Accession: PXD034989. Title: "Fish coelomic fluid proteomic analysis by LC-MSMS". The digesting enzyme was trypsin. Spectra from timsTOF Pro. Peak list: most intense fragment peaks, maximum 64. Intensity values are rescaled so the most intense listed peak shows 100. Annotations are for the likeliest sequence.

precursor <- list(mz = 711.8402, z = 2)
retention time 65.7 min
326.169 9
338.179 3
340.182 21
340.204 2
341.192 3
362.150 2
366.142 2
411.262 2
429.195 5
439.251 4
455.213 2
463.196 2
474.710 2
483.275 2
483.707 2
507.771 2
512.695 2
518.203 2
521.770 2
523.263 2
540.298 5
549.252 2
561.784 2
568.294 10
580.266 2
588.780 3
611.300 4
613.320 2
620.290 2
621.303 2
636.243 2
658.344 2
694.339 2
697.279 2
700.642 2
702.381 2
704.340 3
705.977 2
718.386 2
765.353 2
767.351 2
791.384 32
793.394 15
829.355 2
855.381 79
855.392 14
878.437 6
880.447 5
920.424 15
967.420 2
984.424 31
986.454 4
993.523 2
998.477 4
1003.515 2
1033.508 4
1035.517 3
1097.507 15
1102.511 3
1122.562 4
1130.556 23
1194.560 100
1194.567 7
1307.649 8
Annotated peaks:
y2: 338.179
y4: 611.300
y6: 855.381
y7: 984.424
y8: 1097.507
y8^2: 549.252
y9: 1194.567
y10: 1307.649
b3: 326.169
b4: 439.251
b5: 568.294
y6-64: 791.384
y7-64: 920.424
y7-17: 967.420
y7-18^2: 483.707
y8-64: 1033.508
y9-64: 1130.556
y9-18^2: 588.780
a5: 540.298
internal-PLE: 340.182
Candidate: DLPLEPM[Oxidation]C[Carbamidomethyl]IYR
Est. probability: 90%
Lower-ranked matches: DIPLEPM[Oxidation]C[Carbamidomethyl]IYR [10%]
Modifications: oxidation on M7 and carbamidomethylation on C8 | Elemental formula: C62H99N15O19S2 | Calculated monoisotopic mass: 1421.6683 Da | Intensity explained: 55% | Bond coverage: 7 of 10 | Measured neutral mass: 1421.666 Da | Order not shown by the fragments: P6-M7, C8-I9, Y10-R11